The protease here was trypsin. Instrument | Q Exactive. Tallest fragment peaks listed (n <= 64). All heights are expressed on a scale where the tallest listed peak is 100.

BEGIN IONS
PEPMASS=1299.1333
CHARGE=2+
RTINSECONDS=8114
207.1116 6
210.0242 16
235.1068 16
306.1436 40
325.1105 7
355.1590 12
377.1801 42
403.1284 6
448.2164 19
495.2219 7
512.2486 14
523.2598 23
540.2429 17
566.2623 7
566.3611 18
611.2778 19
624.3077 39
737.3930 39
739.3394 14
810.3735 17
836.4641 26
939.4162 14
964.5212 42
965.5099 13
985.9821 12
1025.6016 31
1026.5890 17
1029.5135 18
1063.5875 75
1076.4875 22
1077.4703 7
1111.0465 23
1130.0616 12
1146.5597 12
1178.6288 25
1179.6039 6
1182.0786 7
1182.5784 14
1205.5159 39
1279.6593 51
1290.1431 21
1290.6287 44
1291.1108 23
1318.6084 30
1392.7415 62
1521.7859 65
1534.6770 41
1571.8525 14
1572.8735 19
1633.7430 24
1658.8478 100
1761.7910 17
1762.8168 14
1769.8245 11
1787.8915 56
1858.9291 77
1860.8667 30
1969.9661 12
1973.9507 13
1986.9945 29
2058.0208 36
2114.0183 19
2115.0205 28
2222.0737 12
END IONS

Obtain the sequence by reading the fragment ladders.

Neutral mass 2596.252 Da (precursor m/z 1299.1333, 2+).

We read the y series from the C-terminus, starting from water plus a proton (19.018):
y(n) 523.2598: +504.2420 = a stretch of undetermined residues
y(n) 624.3077: +101.0479 = T
y(n) 737.3930: +113.0853 = L/I
y(n) 836.4641: +99.0711 = V
y(n) 964.5212: +128.0571 = Q
y(n) 1063.5875: +99.0663 = V
y(n) 1279.6593: +216.0718 = a gap consistent with D + T, or E + S
y(n) 1392.7415: +113.0822 = L/I
y(n) 1521.7859: +129.0444 = E
y(n) 1658.8478: +137.0619 = H
y(n) 1787.8915: +129.0437 = E
y(n) 1858.9291: +71.0376 = A
y(n) 1986.9945: +128.0654 = Q
y(n) 2058.0208: +71.0263 = A
Last y ion to MH+: 539.24 = a stretch of undetermined residues

b ladder from the N-terminus, baseline proton = 1.007:
b2 235.1068: +234.0995 = a gap consistent with A + Y, or F + S, or H + P
b3 306.1436: +71.0368 = A
b4 377.1801: +71.0365 = A
b5 540.2429: +163.0628 = Y
b6 611.2778: +71.0349 = A
b7 739.3394: +128.0616 = Q
b8 810.3735: +71.0341 = A
b9 939.4162: +129.0427 = E
b10 1076.4875: +137.0713 = H
b11 1205.5159: +129.0284 = E
b12 1318.6084: +113.0925 = L/I
b14 1534.6770: +216.0686 = a gap consistent with D + T, or E + S
b15 1633.7430: +99.0660 = V
b16 1761.7910: +128.0480 = Q
b17 1860.8667: +99.0757 = V
b18 1973.9507: +113.0840 = L/I

Together the steps give [234.0995 Da]AAYAQAEHEL[216.0686 Da]VQVLT[504.2420 Da], with each open stretch written as its mass. Leu and Ile weigh the same, so both are written L.

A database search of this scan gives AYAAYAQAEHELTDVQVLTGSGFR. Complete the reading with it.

The gap of 234.0995 is AY, calculated 234.100.
The gap of 216.0686 is TD, calculated 216.075.
The gap of 504.2420 is GSGFR, calculated 504.244.
Total: 2596.256 Da calculated, 2596.252 Da from the precursor.

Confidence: very high, 99%
Peak assignments: y5 (523.2598); y6 (624.3077); y7 (737.3930); y8 (836.4641); y9 (964.5212); y10 (1063.5875); y12 (1279.6593); y13 (1392.7415); y14 (1521.7859); y15 (1658.8478); y16 (1787.8915); y17 (1858.9291); y18 (1986.9945); y19 (2058.0208); y19++ (1029.5135); y20++ (1111.0465); y21++ (1146.5597); y22++ (1182.0786); b2 (235.1068); b3 (306.1436); b4 (377.1801); b5 (540.2429); b6 (611.2778); b7 (739.3394); b8 (810.3735); b9 (939.4162); b10 (1076.4875); b11 (1205.5159); b12 (1318.6084); b14 (1534.6770); b15 (1633.7430); b16 (1761.7910); b17 (1860.8667); b18 (1973.9507); y18-NH3 (1969.9661); b20-H2O (2114.0183); a2 (207.1116); a5 (512.2486); prec-NH3++ (1290.6287); y22++ isotope (1182.5784); b20-H2O isotope (2115.0205)